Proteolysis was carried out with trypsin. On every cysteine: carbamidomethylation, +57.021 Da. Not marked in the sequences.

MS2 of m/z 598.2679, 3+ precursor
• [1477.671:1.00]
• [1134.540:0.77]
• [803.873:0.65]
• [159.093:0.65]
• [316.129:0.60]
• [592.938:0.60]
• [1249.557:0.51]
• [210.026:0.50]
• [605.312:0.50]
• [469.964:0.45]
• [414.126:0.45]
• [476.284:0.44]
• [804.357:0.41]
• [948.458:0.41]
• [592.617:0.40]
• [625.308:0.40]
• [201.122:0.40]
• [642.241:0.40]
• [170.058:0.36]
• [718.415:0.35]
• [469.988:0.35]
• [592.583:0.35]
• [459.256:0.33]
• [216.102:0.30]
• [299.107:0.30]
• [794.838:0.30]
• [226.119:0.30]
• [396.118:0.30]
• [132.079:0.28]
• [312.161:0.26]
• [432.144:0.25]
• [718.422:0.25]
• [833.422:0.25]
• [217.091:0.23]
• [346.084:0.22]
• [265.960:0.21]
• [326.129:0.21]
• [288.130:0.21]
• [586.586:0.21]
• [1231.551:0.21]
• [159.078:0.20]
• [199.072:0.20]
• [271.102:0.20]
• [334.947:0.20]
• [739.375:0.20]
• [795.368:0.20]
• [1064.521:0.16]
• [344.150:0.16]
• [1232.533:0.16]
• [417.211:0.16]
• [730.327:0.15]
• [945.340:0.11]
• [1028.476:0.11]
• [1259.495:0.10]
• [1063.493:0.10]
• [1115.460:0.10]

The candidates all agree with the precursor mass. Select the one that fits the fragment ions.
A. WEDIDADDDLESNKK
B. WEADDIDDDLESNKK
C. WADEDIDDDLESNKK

Answer A: WEDIDADDDLESNKK.

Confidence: confident, 99%
Ion assignments:
  476.284 y4
  718.415 y6
  833.422 y7
  948.458 y8
  1063.493 y9
  1134.540 y10
  1249.557 y11
  1477.671 y13
  803.873 y14++
  316.129 b2
  459.256 y4-NH3
  1231.551 y11-H2O
  1232.533 y11-NH3
  730.327 y13-H2O++
  794.838 y14-H2O++
  288.130 a2
  592.583 parent-NH3+++
  159.093 imm. W